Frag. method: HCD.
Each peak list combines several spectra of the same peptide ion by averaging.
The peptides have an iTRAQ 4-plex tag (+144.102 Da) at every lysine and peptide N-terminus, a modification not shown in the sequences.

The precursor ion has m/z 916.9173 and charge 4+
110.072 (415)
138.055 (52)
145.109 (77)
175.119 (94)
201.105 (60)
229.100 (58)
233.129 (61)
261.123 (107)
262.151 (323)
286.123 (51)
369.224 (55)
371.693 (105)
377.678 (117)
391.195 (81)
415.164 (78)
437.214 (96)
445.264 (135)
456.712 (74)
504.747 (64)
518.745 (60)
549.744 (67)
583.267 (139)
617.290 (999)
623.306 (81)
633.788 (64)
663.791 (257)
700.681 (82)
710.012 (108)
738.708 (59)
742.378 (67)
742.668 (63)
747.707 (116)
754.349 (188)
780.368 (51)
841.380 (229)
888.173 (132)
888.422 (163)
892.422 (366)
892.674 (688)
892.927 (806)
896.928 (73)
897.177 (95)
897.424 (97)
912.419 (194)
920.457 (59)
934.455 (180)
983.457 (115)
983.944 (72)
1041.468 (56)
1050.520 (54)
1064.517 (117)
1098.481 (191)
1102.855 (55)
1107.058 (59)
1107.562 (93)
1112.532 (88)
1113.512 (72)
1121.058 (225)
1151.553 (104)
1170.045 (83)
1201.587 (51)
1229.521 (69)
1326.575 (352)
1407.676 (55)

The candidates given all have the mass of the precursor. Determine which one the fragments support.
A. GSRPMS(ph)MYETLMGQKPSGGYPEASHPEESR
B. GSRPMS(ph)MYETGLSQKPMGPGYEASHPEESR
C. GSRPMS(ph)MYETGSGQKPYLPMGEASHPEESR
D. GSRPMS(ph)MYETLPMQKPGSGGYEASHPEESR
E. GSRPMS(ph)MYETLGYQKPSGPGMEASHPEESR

Candidate C, GSRPMS(ph)MYETGSGQKPYLPMGEASHPEESR. Totals of matched b and y ions: 12 for A, 12 for B, 23 for C, 13 for D and 18 for E.

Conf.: 95%
Labelled peaks: 110.07 is immonium H; 145.11 is cleaved tag; 175.12 is y1; 201.11 is int(PM-CO); 229.10 is int(PM); 233.13 is int(PY-CO); 261.12 is int(PY); 262.15 is y2; 286.12 is int(PMG); 371.69 is b6-H3PO4 2+; 377.68 is y6 2+; 391.20 is y3; 415.16 is int(PMGE); 437.21 is b7-H3PO4 2+; 445.26 is b3; 456.71 is y8 2+; 518.75 is b8-H3PO4 2+; 549.74 is y10 2+; 583.27 is b9-H3PO4 2+; 617.29 is y5; 633.79 is b10-H3PO4 2+; 663.79 is y12 2+; 700.68 is y17 3+; 742.38 is b6-H3PO4; 742.67 is b17 3+; 754.35 is y6; 780.37 is b18 3+; 841.38 is y7; 892.42 is precursor-H3PO4 4+; 892.67 is precursor-H3PO4 4+ iso1; 892.93 is precursor-H3PO4 4+ iso2; 912.42 is y8; 934.46 is b15-H3PO4 2+; 1041.47 is y9; 1050.52 is y17 2+; 1064.52 is b17-H3PO4 2+; 1098.48 is y10; 1113.51 is b17 2+; 1121.06 is b18-H3PO4 2+; 1170.05 is b18 2+; 1201.59 is y21 2+; 1229.52 is y11; 1326.58 is y12